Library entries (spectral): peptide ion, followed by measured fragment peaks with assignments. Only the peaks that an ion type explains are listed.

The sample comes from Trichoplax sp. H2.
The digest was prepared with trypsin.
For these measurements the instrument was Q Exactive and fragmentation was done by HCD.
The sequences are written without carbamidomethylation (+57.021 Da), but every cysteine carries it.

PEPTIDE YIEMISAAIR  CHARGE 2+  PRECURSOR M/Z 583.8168
84.045 7 imm. E-H2O
86.097 100 imm. L/I
102.055 6 imm. E
136.076 50 imm. Y
157.133 16 int AI-CO
158.093 1 y_1-NH3
173.128 12 int IS-CO
175.118 8 y_1
185.128 12 int AI
201.123 5 int IS
215.139 3 int IE-CO
243.133 6 int IE
249.159 54 a_2
277.154 16 b_2
406.197 7 b_3
430.277 2 y_4
517.309 13 y_5
630.391 11 y_6
761.437 14 y_7
872.460 1 y_8-H2O
890.475 25 y_8
Assignment confidence: 99%

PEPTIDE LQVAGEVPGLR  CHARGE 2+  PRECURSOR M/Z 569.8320
84.045 8 imm. E-H2O
86.097 100 imm. L/I
101.071 3 imm. Q
102.055 3 imm. E
175.119 8 y_1
225.123 6 b_2-NH3
228.134 2 int VAG
242.149 23 b_2
254.149 10 int VPG
341.218 4 b_3
425.249 1 y_4-NH3
442.276 5 y_4
541.343 3 y_5
727.404 6 y_7
798.445 9 y_8
897.515 11 y_9
Assignment confidence: 99%

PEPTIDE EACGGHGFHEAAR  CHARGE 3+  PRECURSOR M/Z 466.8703
84.045 27 imm. E-H2O
102.055 24 a_1
110.071 100 imm. H
112.087 3 imm. R-NH3
133.043 89 imm. C(cam)
158.092 3 y_1-NH3
167.092 9 int GH-CO
173.091 35 a_2
175.119 36 y_1
183.076 31 b_2-H2O
195.087 13 int GH
201.087 4 b_2
218.058 3 int CG
246.156 4 y_2
252.109 5 int GGH
292.150 13 y_5^2
317.193 21 y_3
343.106 6 b_3-H2O
346.831 4 y_10^3
394.195 4 y_7^2
400.177 3 y_11^3
412.140 3 int CGGH
446.236 41 y_4
460.867 11 precursor-H2O^3
462.727 30 y_8^2
491.237 12 y_9^2
519.744 23 y_10^2
583.296 10 y_5
599.758 4 y_11^2
787.379 5 y_7
Assignment confidence: 99%

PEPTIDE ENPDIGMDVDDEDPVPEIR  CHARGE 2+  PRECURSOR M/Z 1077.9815
175.119 9 y_1
213.087 60 int PD
226.083 7 b_2-H2O
244.093 10 b_2
288.204 26 y_2
326.173 12 int PDI
438.162 28 b_4-H2O
440.216 8 int NPDI
456.171 10 b_4
514.298 100 y_4
551.250 9 b_5-H2O
710.420 82 y_6
956.432 10 y_17^2
1184.534 14 y_10
1283.618 9 y_11
1398.642 14 y_12
1586.707 42 y_14
Assignment confidence: 99%